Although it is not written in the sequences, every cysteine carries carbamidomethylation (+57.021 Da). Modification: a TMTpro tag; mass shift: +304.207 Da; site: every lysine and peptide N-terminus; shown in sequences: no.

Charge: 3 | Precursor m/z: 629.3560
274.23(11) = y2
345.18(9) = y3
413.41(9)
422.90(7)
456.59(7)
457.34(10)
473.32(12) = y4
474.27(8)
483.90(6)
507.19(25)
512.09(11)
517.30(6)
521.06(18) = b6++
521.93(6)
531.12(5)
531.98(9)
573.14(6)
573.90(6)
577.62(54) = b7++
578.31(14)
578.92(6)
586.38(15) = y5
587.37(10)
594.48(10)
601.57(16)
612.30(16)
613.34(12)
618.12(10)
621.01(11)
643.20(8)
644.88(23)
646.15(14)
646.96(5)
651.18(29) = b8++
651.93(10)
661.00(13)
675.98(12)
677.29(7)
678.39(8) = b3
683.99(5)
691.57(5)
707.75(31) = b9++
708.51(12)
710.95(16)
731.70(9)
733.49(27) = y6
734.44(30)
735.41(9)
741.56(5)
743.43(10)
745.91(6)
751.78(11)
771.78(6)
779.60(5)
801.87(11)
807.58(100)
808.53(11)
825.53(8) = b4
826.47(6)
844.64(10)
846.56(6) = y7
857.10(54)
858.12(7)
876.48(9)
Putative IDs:
* MELFSQLFIQAVR, almost certain, 99%
Mods: only the fixed ones
Chemical formula: C81[13C]7H141N19[15N]2O22S
Monoisotopic mass: 1885.0456 Da
Precursor error: +0.3 ppm
Protein match: Cancer-related nucleoside-triphosphatase (NTPCR, Q9BSD7)
Protein's organism: Homo sapiens
Measured neutral mass: 1885.046 Da
Order not shown by the fragments: M1-L3, S5-Q6, V12-R13

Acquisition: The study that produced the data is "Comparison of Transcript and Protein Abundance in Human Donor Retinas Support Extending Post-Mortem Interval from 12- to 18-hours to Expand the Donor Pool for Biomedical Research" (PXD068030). The sample was sourced from Homo sapiens. The sample: material: retina (macular punch inferior to fovea); mixed in multiplex: post-mortem interval 12 h and 18 h, 7 donors; fraction: high pH fraction 40% acetonitrile. Enzyme used for proteolysis: trypsin. Instrument: Orbitrap Eclipse, CID. Low-resolution MS/MS; allow 0.5 m/z on fragment masses.